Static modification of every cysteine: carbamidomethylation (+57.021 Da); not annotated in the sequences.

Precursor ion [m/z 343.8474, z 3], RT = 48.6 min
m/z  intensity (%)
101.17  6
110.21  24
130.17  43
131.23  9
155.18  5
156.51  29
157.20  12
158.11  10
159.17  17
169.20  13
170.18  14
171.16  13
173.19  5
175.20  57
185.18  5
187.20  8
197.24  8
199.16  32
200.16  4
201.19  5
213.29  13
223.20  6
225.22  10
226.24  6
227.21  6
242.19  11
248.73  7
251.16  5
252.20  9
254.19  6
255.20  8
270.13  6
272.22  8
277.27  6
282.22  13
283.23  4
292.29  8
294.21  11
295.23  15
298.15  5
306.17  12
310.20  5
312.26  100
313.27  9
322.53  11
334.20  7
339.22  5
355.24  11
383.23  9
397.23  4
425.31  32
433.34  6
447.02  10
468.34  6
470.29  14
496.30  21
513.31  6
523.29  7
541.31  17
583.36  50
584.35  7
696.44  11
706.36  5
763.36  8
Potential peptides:
- M[Oxidation]WLSAIHR (secure, 99%)
Modified residues: oxidation on M1; Calculated mass: 1028.5226 Da; Precursor mass error: -2.1 ppm; Explained intensity: 46%; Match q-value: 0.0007; Species: Salmonella phage; Observed mass: 1028.520 Da
Matched peaks:
110.21	imm H
159.17	imm W
175.20	y1
213.29	y3(2+)
248.73	y4(2+)
292.29	y5(2+)
294.21	y2-18 or b5-18(2+)
295.23	y2-17 or y7(3+)
306.17	a2
312.26	y2
334.20	b2
425.31	y3
496.30	y4
583.36	y5
584.35	y5 M+1
696.44	y6

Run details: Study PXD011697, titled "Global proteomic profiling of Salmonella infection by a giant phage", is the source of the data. Sample organism: Salmonella phage SPN3US. Conditions of this sample: material: cells; medium: M9CA medium with glucose. Protein digestion was performed with trypsin. The measurements were made on Orbitrap Fusion Lumos. Fragment masses are of low resolution, good to about 0.5 m/z.